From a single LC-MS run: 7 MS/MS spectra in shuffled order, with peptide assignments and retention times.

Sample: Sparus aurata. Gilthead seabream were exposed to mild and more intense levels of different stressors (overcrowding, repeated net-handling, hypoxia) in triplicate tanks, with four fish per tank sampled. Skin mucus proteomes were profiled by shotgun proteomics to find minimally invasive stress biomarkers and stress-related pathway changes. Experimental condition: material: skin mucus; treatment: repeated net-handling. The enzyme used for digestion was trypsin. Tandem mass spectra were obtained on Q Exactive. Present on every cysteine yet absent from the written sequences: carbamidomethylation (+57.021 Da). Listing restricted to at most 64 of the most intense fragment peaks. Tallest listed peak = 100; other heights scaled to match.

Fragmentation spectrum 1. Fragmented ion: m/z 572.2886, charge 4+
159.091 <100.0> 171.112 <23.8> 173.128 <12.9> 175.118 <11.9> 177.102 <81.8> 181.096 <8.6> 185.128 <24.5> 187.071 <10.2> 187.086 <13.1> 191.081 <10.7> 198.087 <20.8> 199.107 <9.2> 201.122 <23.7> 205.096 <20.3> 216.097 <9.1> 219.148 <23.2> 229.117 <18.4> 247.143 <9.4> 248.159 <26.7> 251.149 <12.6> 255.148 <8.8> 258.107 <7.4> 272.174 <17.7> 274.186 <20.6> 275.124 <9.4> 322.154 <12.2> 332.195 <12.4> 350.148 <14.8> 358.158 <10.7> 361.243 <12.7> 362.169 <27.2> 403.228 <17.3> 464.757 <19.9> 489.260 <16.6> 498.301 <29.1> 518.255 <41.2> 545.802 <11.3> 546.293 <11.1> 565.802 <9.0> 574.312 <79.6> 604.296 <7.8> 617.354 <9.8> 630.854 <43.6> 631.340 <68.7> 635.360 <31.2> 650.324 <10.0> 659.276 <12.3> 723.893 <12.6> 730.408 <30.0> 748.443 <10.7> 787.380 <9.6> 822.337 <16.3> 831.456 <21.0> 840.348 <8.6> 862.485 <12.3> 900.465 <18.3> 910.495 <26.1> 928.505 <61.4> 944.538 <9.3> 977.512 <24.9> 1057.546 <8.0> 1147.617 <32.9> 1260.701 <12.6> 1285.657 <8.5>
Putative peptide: GFGSAAGEYWLGLDNIHHLTK
Match probability: 99%
Lower-ranked matches: none in contention
Explained peaks: 248.16 [y2] | 361.24 [y3] | 498.30 [y4] | 635.36 [y5] | 748.44 [y6] | 862.49 [y7] | 977.51 [y8] | 489.26 [y8^2] | 545.80 [y9^2] | 1147.62 [y10] | 574.31 [y10^2] | 1260.70 [y11] | 630.85 [y11^2] | 723.89 [y12^2] | 205.10 [b2] | 840.35 [b9] | 617.35 [y5-18] | 565.80 [y10-17^2] | 187.09 [b2-18] | 659.28 [b8-18] | 822.34 [b9-18] | 177.10 [a2] | 171.11 [int LG] | 187.07 [int GE] | 198.09 [int GSA-18] | 201.12 [int LD-28] | 216.10 [int GSA] | 229.12 [int LD] | 251.15 [int IH] | 258.11 [int AGE] | 275.12 [int HH] | 322.15 [int YW-28] | 350.15 [int YW] | 159.09 [W immonium]
Probable co-eluting peptide: AIFVDLEPTVIDEVR [z=3] - 175.12 [y1] | 185.13 [b2] | 274.19 [y2] | 332.20 [b3] | 403.23 [y3] | 518.26 [y4] | 546.29 [b5] | 631.34 [y5] | 730.41 [y6] | 831.46 [y7] | 928.51 [y8] | 1057.55 [y9] | 1285.66 [y11]
Retention time: 141.9 min

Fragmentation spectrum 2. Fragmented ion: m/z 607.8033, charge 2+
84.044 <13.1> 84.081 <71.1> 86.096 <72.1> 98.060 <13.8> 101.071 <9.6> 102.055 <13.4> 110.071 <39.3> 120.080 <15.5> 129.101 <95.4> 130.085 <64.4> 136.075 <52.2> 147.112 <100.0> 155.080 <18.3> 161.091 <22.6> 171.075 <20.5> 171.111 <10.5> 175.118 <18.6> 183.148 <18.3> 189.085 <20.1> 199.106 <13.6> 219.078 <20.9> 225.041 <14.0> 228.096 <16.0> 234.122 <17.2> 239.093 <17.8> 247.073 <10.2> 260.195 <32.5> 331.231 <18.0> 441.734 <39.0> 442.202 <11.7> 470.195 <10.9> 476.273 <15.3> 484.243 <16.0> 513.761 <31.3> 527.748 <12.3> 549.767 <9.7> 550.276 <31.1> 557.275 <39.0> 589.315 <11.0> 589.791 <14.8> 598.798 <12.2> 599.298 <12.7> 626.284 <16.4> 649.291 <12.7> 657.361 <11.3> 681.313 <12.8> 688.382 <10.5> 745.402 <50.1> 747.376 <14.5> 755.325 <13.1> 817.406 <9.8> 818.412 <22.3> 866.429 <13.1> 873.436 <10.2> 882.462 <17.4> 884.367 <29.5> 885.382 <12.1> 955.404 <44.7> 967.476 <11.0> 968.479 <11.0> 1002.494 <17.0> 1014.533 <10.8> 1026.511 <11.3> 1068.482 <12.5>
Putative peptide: TSGSHGVEEALK
Match probability: 99%
Lower-ranked matches: none in contention
Explained peaks: 147.11 [y1] | 260.20 [y2] | 331.23 [y3] | 589.32 [y5] | 688.38 [y6] | 745.40 [y7] | 882.46 [y8] | 441.73 [y8^2] | 1026.51 [y10] | 513.76 [y10^2] | 557.28 [y11^2] | 189.09 [b2] | 470.20 [b5] | 626.28 [b7] | 755.33 [b8] | 884.37 [b9] | 955.40 [b10] | 1068.48 [b11] | 129.10 [y1-18] | 130.09 [y1-17] | 171.08 [b2-18] | 228.10 [b3-18] | 161.09 [a2] | 442.20 [a5] | 598.80 [precursor-18^2] | 84.04 [E-18 immonium] | 84.08 [K-17 immonium] | 86.10 [L/I immonium] | 102.06 [E immonium] | 110.07 [H immonium] | 599.30 [precursor-18^2+i]
Retention time: 27.1 min

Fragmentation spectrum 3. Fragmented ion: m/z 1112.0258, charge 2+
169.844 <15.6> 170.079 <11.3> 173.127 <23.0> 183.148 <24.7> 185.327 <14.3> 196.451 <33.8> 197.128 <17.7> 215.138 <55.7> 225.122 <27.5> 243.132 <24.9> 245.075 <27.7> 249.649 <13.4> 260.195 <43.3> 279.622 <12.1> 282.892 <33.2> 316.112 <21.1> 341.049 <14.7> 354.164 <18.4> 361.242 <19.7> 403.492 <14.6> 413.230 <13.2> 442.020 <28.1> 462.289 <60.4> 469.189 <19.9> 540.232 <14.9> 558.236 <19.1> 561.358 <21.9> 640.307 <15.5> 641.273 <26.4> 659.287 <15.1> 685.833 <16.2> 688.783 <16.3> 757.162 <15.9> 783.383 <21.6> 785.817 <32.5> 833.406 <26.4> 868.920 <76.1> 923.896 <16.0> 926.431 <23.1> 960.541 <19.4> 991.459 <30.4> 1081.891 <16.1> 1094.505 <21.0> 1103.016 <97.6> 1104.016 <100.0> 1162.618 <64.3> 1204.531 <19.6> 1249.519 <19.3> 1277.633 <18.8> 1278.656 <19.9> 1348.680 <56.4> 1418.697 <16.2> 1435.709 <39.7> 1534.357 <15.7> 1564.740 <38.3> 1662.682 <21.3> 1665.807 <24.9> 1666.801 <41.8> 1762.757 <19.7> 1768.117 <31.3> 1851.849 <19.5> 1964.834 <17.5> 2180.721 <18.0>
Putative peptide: ELEDATESADAMNREVTTLK
Match probability: 99%
Lower-ranked matches: none in contention
Explained peaks: 260.20 [y2] | 361.24 [y3] | 462.29 [y4] | 561.36 [y5] | 960.54 [y8] | 1162.62 [y10] | 1277.63 [y11] | 1348.68 [y12] | 1435.71 [y13] | 1564.74 [y14] | 1665.81 [y15] | 833.41 [y15^2] | 868.92 [y16^2] | 1851.85 [y17] | 926.43 [y17^2] | 243.13 [b2] | 558.24 [b5] | 659.29 [b6] | 1662.68 [b15] | 1418.70 [y13-17] | 225.12 [b2-18] | 354.16 [b3-18] | 469.19 [b4-18] | 540.23 [b5-18] | 641.27 [b6-18] | 215.14 [a2] | 1103.02 [precursor-18^2] | 245.08 [int ED] | 316.11 [int EDA] | 1666.80 [y15+i]
Retention time: 81.9 min

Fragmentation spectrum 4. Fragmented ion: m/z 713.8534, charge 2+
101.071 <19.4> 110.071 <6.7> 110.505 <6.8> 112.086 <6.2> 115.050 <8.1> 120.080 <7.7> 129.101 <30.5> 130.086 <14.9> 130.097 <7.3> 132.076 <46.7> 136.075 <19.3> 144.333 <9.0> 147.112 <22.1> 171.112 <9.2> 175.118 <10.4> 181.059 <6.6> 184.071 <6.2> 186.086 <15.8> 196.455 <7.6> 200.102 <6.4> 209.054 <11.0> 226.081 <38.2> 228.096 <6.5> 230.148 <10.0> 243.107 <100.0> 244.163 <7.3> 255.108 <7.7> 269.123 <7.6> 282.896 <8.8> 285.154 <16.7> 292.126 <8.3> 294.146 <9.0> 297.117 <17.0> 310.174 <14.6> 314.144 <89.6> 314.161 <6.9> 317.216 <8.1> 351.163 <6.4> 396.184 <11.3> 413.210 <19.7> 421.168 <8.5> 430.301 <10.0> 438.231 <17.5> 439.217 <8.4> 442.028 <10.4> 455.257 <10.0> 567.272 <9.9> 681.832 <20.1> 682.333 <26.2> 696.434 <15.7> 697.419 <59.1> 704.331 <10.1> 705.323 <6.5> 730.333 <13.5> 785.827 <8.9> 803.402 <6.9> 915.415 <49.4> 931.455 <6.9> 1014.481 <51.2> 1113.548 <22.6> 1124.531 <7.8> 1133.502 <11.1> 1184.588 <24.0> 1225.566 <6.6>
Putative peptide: NQAVVGQYQEYK
Match probability: 99%
Lower-ranked matches: none in contention
Explained peaks: 147.11 [y1] | 310.17 [y2] | 439.22 [y3] | 567.27 [y4] | 730.33 [y5] | 915.42 [y7] | 1014.48 [y8] | 1113.55 [y9] | 1184.59 [y10] | 243.11 [b2] | 314.14 [b3] | 413.21 [b4] | 129.10 [y1-18] | 130.09 [y1-17] | 226.08 [b2-17] | 297.12 [b3-17] | 396.18 [b4-17] | 171.11 [int AV] | 186.09 [int GQ] | 200.10 [int QA] | 285.15 [int VGQ] | 292.13 [int QY] | 421.17 [int YQE] | 101.07 [Q immonium] | 136.08 [Y immonium]
Retention time: 41.7 min

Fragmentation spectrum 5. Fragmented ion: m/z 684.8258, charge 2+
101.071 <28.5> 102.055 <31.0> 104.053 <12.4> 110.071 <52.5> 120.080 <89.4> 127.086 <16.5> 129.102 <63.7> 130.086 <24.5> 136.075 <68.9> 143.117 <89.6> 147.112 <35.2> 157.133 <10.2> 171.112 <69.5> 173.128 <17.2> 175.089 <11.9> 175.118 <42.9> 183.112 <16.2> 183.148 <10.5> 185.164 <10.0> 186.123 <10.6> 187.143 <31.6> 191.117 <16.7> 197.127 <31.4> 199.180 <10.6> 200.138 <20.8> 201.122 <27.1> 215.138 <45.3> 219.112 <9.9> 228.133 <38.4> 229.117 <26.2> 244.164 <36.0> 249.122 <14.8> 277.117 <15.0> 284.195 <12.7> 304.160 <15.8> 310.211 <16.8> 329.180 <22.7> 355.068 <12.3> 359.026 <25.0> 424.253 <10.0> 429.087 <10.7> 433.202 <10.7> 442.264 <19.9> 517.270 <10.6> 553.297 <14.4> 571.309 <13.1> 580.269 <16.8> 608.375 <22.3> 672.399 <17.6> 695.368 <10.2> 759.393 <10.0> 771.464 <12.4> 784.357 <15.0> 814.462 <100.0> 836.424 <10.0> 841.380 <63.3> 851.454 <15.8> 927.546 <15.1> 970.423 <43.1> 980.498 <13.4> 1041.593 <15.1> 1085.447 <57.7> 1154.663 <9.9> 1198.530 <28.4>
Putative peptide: AVLDEGGFFEER
Match probability: 99%
Lower-ranked matches: none in contention
Explained peaks: 175.12 [y1] | 304.16 [y2] | 433.20 [y3] | 580.27 [y4] | 784.36 [y6] | 841.38 [y7] | 970.42 [y8] | 1085.45 [y9] | 1198.53 [y10] | 171.11 [b2] | 284.20 [b3] | 143.12 [a2] | 102.06 [E immonium] | 120.08 [F immonium]
Retention time: 101.6 min

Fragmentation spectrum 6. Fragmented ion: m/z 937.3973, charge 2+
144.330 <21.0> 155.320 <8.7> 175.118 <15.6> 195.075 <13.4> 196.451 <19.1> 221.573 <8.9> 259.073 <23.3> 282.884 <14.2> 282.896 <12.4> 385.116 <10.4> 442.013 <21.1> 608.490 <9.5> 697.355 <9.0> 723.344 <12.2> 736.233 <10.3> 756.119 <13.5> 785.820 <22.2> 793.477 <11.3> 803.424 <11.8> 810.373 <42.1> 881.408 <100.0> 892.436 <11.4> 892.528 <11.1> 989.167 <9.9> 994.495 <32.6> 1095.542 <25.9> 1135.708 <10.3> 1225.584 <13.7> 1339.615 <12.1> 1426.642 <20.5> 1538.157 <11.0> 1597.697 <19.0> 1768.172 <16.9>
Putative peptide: EM(ox)GNSDETIASTCSTVR
Match probability: 99%
Lower-ranked matches: none in contention
Explained peaks: 175.12 [y1] | 723.34 [y6] | 810.37 [y7] | 881.41 [y8] | 994.50 [y9] | 1095.54 [y10] | 1339.62 [y12] | 1426.64 [y13] | 1597.70 [y15] | 259.07 [b2-18]
Retention time: 35.8 min

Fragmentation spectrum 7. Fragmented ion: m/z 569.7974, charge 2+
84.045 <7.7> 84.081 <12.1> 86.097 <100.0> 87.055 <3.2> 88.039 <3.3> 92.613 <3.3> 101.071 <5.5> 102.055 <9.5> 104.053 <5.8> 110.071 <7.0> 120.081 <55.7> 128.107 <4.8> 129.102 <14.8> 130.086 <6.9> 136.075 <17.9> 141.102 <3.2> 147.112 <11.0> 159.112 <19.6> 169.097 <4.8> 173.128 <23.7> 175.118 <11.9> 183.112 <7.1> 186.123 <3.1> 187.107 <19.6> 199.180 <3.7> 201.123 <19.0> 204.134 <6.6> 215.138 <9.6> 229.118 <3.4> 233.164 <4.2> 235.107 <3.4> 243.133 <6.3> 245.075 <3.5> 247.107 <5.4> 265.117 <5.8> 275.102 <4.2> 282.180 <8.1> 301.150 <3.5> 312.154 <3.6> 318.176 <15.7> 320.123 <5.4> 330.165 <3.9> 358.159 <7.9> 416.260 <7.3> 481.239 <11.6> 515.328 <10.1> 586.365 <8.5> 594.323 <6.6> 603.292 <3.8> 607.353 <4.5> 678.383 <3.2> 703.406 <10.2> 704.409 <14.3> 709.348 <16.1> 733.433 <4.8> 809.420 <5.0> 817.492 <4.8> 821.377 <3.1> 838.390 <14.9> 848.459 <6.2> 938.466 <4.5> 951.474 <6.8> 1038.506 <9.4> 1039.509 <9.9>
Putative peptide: VTEMMSSLLK
Match probability: 90%
Lower-ranked matches: none in contention
Explained peaks: 147.11 [y1] | 678.38 [y6] | 809.42 [y7] | 938.47 [y8] | 1039.51 [y9] | 201.12 [b2] | 330.17 [b3] | 129.10 [y1-18] | 130.09 [y1-17] | 183.11 [b2-18] | 312.15 [b3-18] | 173.13 [a2] | 84.05 [E-18 immonium] | 84.08 [K-17 immonium] | 86.10 [L/I immonium] | 102.06 [E immonium] | 104.05 [M immonium]
Probable co-eluting peptide: GDFISTVQLR [z=2] - 175.12 [y1] | 320.12 [b3] | 416.26 [y3] | 515.33 [y4] | 703.41 [y6]
Retention time: 89.0 min